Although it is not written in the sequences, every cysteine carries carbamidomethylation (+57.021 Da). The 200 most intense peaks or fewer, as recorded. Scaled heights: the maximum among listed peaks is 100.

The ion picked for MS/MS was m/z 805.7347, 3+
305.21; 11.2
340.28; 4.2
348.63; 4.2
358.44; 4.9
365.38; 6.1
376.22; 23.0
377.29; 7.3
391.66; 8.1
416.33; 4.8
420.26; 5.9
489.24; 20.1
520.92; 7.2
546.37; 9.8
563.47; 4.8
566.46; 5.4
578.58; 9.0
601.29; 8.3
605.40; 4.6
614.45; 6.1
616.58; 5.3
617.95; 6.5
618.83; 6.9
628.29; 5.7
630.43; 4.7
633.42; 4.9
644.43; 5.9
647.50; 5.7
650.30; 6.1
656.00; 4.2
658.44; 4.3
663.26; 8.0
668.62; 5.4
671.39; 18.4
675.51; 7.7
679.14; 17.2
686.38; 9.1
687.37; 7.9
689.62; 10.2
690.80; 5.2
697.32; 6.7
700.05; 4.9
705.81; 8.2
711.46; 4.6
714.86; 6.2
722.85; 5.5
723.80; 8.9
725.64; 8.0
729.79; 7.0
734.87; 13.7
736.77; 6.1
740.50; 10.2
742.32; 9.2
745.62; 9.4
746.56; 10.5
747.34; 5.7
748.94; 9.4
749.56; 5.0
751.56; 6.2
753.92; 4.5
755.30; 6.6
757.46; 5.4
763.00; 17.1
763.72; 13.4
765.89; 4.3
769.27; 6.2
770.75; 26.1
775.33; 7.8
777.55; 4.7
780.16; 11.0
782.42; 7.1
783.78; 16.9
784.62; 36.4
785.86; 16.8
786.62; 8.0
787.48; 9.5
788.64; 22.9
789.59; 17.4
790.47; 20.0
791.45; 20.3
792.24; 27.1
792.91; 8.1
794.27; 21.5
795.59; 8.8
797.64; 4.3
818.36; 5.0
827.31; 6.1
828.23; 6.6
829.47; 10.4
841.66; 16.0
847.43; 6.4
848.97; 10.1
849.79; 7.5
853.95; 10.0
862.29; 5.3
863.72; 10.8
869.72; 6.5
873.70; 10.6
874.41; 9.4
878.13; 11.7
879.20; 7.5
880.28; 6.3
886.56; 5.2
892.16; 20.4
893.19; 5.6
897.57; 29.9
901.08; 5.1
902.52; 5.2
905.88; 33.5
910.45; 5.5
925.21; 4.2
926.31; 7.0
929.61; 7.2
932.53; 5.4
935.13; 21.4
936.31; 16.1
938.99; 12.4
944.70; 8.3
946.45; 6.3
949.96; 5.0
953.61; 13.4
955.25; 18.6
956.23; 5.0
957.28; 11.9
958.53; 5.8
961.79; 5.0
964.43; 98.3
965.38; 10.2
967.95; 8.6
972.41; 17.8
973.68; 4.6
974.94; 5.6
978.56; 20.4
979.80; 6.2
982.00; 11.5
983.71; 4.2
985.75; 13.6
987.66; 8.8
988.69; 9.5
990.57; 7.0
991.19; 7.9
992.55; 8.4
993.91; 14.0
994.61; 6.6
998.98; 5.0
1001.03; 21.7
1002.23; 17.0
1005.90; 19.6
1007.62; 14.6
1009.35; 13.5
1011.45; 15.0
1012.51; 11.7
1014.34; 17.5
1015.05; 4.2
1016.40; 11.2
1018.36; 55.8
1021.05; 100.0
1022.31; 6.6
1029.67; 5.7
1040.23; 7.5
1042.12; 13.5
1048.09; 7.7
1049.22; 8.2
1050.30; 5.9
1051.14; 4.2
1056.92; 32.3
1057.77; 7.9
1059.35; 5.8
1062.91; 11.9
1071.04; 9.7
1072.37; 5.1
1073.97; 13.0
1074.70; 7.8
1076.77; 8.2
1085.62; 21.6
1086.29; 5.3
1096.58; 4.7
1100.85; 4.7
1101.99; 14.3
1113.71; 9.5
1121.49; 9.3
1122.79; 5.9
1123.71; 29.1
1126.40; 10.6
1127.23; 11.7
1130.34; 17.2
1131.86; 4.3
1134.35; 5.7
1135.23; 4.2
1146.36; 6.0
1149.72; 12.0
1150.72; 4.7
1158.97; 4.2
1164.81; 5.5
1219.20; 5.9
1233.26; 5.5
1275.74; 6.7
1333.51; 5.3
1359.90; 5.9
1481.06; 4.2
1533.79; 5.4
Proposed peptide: (carb)-FNAIGSGFSGGLAALCRNYGLQV
ID confidence: good, 90%
Other possibilities: none found
Monoisotopic mass: 2414.1801 Da; Explained intensity: 13%; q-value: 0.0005; Protein match: Uncharacterized protein YceE (yceE, O34384); Residues: 170-192; Measured neutral mass: 2414.182 Da; Stretches of unproven order: F1-N2, F8-S9, L12-L15, R17-Y19, G20-L21
Peak annotations: 416.33 is y4, 1009.35 is y8, 689.62 is y12²⁺, 746.56 is y14²⁺, 863.72 is y16²⁺, 892.16 is y17²⁺, 305.21 is b2, 376.22 is b3, 489.24 is b4, 546.37 is b5, 783.78 is b16²⁺, 1085.62 is b21²⁺, 1149.72 is b22²⁺, 964.43 is y19²⁺ or b10-NH3, 377.29 is b3 13C

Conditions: Sample species: Bacillus subtilis subsp. subtilis str. 168. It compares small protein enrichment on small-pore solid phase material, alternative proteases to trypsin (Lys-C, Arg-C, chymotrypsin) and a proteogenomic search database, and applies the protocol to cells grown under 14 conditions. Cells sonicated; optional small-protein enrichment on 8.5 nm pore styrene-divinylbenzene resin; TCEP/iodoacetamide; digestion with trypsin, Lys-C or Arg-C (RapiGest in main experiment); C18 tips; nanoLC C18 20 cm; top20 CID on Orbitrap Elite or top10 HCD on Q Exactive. Sample details: strain: 168 trp+; material: cells; extract: Lys-C digest; method: LTQ Orbitrap Elite, CID. Digested with trypsin. Precursors were fragmented using CID. The fragment scans are low resolution (about ±0.5 m/z).